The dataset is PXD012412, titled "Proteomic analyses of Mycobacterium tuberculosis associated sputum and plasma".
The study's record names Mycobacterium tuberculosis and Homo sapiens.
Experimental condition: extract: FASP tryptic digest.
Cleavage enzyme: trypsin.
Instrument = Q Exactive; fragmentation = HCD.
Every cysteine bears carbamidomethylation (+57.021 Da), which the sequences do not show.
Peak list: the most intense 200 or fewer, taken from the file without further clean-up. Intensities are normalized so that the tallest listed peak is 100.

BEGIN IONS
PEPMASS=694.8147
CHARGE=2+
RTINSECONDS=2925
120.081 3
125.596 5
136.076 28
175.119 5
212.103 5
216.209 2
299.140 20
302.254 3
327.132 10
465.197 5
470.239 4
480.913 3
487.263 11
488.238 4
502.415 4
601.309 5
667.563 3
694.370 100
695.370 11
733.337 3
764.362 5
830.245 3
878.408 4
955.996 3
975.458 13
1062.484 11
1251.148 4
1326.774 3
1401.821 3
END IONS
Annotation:
mz,ion
175.12,y1 +R
487.26,y4 +PQS
601.31,y5 +N
764.36,y6 +Y
878.41,y7 +N
975.46,y8 +P
488.24,y8++
1062.48,y9 +S
327.13,b2 +YY
470.24,y4-NH3
299.14,a2
212.10,internal PN
136.08,Imm-Y
Best candidate: YYSPNYNPQSR
Match confidence: 0.99
Modifications: none; Chemical formula: C62H85N17O20; Matched intensity: 44%; Backbone bonds with an ion: 7 of 10; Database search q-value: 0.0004; Organism: Homo sapiens; Neutral mass: 1387.615 Da